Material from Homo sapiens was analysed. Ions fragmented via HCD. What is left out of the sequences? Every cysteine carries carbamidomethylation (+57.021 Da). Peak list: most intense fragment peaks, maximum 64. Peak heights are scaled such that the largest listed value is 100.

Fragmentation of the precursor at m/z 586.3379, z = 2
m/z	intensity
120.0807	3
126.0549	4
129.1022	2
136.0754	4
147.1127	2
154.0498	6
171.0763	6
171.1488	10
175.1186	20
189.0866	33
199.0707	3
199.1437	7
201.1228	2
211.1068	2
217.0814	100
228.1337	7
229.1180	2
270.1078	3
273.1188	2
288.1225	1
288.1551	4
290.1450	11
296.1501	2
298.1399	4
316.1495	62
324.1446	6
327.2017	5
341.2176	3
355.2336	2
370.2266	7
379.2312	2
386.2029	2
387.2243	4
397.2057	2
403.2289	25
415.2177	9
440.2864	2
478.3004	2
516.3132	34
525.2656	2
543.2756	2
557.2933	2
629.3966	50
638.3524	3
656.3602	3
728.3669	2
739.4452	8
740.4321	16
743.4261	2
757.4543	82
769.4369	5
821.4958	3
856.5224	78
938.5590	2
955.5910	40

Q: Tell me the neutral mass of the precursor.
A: Computed: 1170.661 Da. Method: (m/z − 1.00728) × 2.

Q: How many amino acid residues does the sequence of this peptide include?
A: 10 residues.

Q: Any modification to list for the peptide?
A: No, there is none to report.

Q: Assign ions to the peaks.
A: y1 at 175.1186; y2 at 290.1450; y3 at 403.2289; y4 at 516.3132; y5 at 629.3966; y6 at 757.4543; y6^2+ at 379.2312; y7 at 856.5224; y8 at 955.5910; y8^2+ at 478.3004; b2 at 217.0814; b3 at 316.1495; b4 at 415.2177; b5 at 543.2756; b6 at 656.3602; b7 at 769.4369; y2-NH3 at 273.1188; y3-NH3 at 386.2029; y6-H2O at 739.4452; y6-NH3 at 740.4321; y6-H2O^2+ at 370.2266; y8-NH3 at 938.5590; b2-H2O at 199.0707; b3-H2O at 298.1399; b4-H2O at 397.2057; b5-H2O at 525.2656; b6-H2O at 638.3524; a2 at 189.0866; a3 at 288.1551; a4 at 387.2243; internal-VV-CO at 171.1488; internal-VV at 199.1437; internal-EV-CO at 201.1228; internal-EV-H2O at 211.1068; internal-VQ at 228.1337; internal-EV at 229.1180; internal-VVQ at 327.2017; internal-VQL at 341.2176; internal-QLL at 355.2336; internal-VVQL at 440.2864

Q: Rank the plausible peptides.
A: SEVVQLLLDR (prob. 0.99)